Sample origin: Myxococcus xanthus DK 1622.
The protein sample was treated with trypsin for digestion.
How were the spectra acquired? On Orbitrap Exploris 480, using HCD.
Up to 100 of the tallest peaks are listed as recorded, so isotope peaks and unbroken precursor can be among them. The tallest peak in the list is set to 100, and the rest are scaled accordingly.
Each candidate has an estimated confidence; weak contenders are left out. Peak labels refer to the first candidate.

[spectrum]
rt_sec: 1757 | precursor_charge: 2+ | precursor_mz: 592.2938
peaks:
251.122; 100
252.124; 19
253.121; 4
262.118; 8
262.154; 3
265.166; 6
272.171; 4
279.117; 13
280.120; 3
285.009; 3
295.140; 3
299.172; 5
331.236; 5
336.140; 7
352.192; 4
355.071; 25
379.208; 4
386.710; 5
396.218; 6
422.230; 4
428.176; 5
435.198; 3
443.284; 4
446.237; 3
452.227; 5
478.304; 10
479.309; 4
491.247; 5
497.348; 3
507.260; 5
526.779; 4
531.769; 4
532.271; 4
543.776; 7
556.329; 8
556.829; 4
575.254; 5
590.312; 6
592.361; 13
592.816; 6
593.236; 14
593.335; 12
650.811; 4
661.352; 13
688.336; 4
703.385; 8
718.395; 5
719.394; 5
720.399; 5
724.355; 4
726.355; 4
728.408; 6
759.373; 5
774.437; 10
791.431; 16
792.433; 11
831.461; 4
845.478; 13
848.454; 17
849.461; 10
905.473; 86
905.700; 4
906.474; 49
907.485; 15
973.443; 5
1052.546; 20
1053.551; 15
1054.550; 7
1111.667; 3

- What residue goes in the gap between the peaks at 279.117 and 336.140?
  The gap is 57.023, which matches glycine (G), residue mass 57.021.

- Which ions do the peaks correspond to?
  331.236 y3, 478.304 y4, 791.431 y7, 396.218 y7++, 848.454 y8, 905.473 y9, 1052.546 y10, 526.779 y10++, 279.117 b2, 336.140 b3, 251.122 a2, 262.118 internal-FGG, 252.124 a2 isotope, 280.120 b2 isotope, 479.309 y4 isotope, 792.433 y7 isotope, 849.461 y8 isotope, 906.474 y9 isotope, 907.485 y9 2nd isotope, 1053.551 y10 isotope, 1054.550 y10 2nd isotope

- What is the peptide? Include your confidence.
  MFGGPTDFLAK
Estimated confidence: 99%

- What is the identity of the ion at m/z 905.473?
  At m/z 905.473 the ion is y9, which denotes the last 9 residues (GGPTDFLAK), charge 1+.

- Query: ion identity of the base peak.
  m/z: 251.122 | Ion: a2 | Description: the first 2 residues (MF), charge 1+, minus CO

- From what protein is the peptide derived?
  LarA-like N-terminal domain-containing protein (MXAN_1529, Q1DC42), residues 272 to 282.